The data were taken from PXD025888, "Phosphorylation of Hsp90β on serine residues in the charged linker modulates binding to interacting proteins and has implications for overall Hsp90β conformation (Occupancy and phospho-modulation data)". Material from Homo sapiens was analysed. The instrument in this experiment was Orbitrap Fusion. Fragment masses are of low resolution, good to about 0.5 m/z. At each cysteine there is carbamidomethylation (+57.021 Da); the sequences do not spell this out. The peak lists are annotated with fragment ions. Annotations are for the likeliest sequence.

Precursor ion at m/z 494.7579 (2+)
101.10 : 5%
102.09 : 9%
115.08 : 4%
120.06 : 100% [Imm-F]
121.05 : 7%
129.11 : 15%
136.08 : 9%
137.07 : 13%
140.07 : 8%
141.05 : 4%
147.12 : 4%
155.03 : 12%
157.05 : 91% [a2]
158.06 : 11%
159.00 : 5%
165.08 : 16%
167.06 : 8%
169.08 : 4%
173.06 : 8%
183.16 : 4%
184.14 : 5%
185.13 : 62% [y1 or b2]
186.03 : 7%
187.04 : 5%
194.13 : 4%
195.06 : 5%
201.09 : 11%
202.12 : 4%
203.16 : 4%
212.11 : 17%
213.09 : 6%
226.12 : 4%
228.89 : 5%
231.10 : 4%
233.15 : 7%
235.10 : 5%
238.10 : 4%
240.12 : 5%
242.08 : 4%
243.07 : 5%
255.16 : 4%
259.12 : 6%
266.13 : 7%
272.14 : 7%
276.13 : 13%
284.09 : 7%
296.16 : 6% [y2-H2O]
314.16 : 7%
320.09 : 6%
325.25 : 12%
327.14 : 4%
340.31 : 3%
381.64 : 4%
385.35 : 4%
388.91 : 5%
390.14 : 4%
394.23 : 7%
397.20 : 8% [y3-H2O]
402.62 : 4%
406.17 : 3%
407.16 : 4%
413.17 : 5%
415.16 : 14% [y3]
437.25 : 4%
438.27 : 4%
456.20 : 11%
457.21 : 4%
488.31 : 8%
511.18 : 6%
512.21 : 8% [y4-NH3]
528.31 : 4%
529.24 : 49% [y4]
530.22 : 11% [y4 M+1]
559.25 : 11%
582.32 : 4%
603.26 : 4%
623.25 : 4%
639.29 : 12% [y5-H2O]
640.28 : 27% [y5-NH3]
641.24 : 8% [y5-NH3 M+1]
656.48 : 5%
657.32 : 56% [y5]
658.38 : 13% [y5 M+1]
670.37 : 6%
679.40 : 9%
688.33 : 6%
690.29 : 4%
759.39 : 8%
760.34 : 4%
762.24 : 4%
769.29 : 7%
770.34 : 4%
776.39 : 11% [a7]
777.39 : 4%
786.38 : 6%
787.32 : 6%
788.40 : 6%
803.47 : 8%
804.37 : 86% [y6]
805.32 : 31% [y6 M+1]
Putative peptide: ALFQNTER[+10.0083] (99%)
Modified residues: a heavy SILAC label on R8
Molecular formula: C36[13C]6H67N9[15N]4O14
Error: -0.1 ppm
Explained intensity: 53%
Bonds covered: 4 of 7
Protein match: Centromere/kinetochore protein zw10 homolog (ZW10, O43264)
Position in protein: 763-770
Organism: Homo sapiens
Precursor neutral mass: 987.501 Da
Order not shown by the fragments: A1-L2, T6-R8